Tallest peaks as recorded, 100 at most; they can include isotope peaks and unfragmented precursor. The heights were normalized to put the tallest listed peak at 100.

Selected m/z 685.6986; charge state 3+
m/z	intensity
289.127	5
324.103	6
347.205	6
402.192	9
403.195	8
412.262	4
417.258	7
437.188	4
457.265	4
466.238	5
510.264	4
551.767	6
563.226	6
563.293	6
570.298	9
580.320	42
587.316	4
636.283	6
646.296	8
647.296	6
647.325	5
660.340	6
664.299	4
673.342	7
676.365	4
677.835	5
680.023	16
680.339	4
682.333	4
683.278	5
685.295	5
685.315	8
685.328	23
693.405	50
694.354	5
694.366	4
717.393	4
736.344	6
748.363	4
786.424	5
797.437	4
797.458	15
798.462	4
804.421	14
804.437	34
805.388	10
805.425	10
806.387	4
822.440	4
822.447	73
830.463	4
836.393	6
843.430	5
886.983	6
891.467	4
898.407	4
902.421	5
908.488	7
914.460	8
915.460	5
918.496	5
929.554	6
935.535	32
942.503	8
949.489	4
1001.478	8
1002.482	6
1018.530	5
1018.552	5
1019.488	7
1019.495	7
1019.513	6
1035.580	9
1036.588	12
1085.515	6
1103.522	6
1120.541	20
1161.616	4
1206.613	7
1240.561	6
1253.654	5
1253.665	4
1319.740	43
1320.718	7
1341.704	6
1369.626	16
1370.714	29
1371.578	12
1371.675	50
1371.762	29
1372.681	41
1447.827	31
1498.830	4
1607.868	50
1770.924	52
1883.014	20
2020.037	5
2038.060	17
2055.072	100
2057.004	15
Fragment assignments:
* 324.10 = internal YC[Carbamidomethyl]
* 347.21 = y_5++
* 417.26 = y_3
* 437.19 = internal LYC[Carbamidomethyl]
* 457.27 = internal TIEI
* 551.77 = b_10-H2O++
* 563.29 = y_4-NH3
* 580.32 = y_4
* 680.02 = precursor-NH3+++
* 693.41 = y_5
* 736.34 = b_6
* 804.44 = y_13++
* 822.45 = y_6
* 902.42 = b_8-H2O
* 918.50 = y_7-NH3
* 935.54 = y_7
* 942.50 = y_15++
* 1001.48 = b_9-H2O
* 1002.48 = b_9-H2O isotope
* 1018.55 = y_8-H2O
* 1019.50 = b_9
* 1036.59 = y_8
* 1103.52 = b_10-NH3
* 1120.54 = b_10
* 1319.74 = y_11
* 1447.83 = y_12
* 1607.87 = y_13
* 1770.92 = y_14
* 2055.07 = precursor
Candidate: GNLYC[Carbamidomethyl]KPSVTIEIYNRK [0.99]
PTMs: carbamidomethylation on C5
Elemental formula: C91H147N25O27S
Theoretical neutral mass: 2054.0619 Da
Precursor error: +5.9 ppm
Bond coverage: 11 of 16
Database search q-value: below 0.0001
Precursor neutral mass: 2054.074 Da
Residues the ladder does not order: G1-N2, P7-V9, N15-K17

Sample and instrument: Derived from Chryseobacterium nematophagum. Experimental condition: material: culture supernatant (secreted proteins); time: overnight culture; extract: TCA precipitation. Peptides were produced with trypsin as the protease. Recorded on timsTOF HT.